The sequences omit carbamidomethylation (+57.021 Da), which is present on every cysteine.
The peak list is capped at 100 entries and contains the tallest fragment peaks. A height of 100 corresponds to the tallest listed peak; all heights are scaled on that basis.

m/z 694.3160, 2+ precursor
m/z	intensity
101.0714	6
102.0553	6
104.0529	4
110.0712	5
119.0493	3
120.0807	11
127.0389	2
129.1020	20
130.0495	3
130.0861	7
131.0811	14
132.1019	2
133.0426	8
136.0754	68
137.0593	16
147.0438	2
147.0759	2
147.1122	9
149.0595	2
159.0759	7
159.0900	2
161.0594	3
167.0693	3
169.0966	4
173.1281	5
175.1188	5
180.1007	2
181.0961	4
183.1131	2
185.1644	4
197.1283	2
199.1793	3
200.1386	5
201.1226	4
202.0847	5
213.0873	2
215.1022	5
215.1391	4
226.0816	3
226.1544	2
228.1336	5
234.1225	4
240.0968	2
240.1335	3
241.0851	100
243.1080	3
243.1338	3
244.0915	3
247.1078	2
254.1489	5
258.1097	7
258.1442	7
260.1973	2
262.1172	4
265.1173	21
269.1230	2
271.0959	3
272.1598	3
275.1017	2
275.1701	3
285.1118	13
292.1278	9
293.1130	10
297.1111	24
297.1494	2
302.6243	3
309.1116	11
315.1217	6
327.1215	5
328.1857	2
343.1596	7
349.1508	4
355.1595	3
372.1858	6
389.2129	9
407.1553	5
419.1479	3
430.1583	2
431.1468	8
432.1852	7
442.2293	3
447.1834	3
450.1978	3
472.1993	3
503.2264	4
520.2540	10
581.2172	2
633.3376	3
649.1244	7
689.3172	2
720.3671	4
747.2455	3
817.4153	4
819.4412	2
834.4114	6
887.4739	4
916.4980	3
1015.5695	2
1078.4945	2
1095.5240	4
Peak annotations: 147.1122 (y1 +K); 275.1701 (y2 +Q); 389.2129 (y3 +N); 520.2540 (y4 +M); 633.3376 (y5 +I); 720.3671 (y6 +S); 834.4114 (y7 +N); 1095.5240 (y9 +NF); 293.1130 (b2 +YE); 407.1553 (b3 +N); 129.1020 (y1-H2O); 130.0861 (y1-NH3); 258.1442 (y2-NH3); 372.1858 (y3-NH3); 503.2264 (y4-NH3); 1078.4945 (y9-NH3); 275.1017 (b2-H2O); 265.1173 (a2); 349.1508 (internal-FNS); 101.0714 (immonium Q); 102.0553 (immonium E); 104.0529 (immonium M); 120.0807 (immonium F); 136.0754 (immonium Y)
Hits:
1. YENFNSIMNQK 0.99
Elemental formula: C60H90N16O20S
Monoisotopic mass: 1386.6238 Da
Error: -4.6 ppm
Bonds covered: 9 of 10
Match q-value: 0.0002
Source protein: Protein transport protein SEC31 (PF3D7_0214100, O96221)
Order taken from the database: Y1-E2

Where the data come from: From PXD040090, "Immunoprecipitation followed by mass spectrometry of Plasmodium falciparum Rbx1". Taxon: Plasmodium falciparum 3D7. Conditions of this sample: treatment: Myc-Trap immunoprecipitation; extract: anti-Myc immunoprecipitate eluate. Digest: trypsin. Data were collected with HCD fragmentation on Q Exactive HF.